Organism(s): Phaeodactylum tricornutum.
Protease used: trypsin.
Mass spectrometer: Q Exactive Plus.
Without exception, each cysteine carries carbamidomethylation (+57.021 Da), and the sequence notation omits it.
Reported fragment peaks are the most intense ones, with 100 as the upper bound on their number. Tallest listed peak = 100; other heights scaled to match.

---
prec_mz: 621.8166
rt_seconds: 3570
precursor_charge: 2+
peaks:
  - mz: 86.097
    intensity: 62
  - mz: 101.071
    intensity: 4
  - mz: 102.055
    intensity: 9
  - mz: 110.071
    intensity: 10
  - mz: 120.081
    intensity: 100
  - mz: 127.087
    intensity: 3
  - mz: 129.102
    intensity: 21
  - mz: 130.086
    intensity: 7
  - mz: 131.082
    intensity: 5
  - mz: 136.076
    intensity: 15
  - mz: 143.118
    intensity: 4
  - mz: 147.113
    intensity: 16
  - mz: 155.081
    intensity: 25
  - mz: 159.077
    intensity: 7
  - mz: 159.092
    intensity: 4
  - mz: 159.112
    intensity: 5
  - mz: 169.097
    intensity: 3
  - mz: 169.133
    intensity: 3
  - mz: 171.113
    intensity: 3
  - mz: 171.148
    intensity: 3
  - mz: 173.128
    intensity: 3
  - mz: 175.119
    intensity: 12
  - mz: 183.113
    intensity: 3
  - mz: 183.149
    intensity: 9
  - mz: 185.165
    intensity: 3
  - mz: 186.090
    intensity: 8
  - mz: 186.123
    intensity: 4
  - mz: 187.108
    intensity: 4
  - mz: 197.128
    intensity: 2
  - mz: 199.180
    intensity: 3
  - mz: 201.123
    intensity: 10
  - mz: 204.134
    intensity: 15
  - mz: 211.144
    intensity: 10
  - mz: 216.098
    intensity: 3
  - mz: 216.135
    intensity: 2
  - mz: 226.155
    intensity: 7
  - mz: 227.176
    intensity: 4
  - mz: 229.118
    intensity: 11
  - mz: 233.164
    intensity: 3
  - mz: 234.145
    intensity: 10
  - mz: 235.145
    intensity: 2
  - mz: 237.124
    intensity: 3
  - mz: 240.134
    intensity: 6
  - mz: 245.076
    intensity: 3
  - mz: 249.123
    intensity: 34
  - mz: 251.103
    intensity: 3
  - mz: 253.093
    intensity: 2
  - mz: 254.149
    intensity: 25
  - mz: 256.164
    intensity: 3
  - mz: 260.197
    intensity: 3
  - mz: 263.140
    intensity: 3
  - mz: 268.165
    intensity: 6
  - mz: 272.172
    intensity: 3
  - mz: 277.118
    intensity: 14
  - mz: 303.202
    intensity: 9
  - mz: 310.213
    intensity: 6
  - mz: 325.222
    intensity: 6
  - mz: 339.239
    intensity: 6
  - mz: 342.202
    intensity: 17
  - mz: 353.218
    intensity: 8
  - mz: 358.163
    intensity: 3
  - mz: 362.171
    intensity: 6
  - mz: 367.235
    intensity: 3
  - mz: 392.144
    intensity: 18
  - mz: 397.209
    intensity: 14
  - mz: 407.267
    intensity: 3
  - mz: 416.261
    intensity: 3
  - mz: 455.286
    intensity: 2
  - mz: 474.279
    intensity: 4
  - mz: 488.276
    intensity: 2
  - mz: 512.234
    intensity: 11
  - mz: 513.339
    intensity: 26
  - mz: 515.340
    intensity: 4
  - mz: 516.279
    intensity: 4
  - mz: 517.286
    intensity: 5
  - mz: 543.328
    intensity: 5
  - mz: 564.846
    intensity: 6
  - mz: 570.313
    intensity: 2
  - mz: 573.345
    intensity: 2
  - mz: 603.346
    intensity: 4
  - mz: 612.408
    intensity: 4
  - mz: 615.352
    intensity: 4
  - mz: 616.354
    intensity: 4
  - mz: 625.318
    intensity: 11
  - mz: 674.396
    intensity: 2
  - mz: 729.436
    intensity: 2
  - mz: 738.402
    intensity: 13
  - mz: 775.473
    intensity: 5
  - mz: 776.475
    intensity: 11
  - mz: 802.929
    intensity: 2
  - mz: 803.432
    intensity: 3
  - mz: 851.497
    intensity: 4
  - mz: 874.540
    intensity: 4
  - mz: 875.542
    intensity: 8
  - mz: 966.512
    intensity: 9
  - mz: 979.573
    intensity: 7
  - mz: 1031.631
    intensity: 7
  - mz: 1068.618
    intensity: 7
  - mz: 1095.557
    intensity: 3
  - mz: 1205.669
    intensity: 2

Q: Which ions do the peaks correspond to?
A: 147.113 is y1; 234.145 is y2; 397.209 is y3; 512.234 is y4; 625.318 is y5; 738.402 is y6; 966.512 is y8; 1095.557 is y9; 277.118 is b2; 392.144 is b3; 129.102 is y1-H2O; 130.086 is y1-NH3; 216.135 is y2-H2O; 249.123 is a2; 199.180 is internal-IL-CO; 201.123 is internal-DI-CO; 227.176 is internal-IL; 229.118 is internal-DI; 245.076 is internal-ED; 251.103 is internal-YS; 342.202 is internal-DIL; 358.163 is internal-EDI; 455.286 is internal-DILL; 86.097 is immonium L/I; 102.055 is immonium E; 120.081 is immonium F; 136.076 is immonium Y

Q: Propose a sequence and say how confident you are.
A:
1) FEDILLDYSK - 0.99
Probably mixed in: IPGVVYVPLVGK (2+, m/z 620.89): 204.134 is y2; 211.144 is b2; 268.165 is b3; 303.202 is y3; 367.235 is b4; 513.339 is y5; 612.408 is y6; 775.473 is y7; 874.540 is y8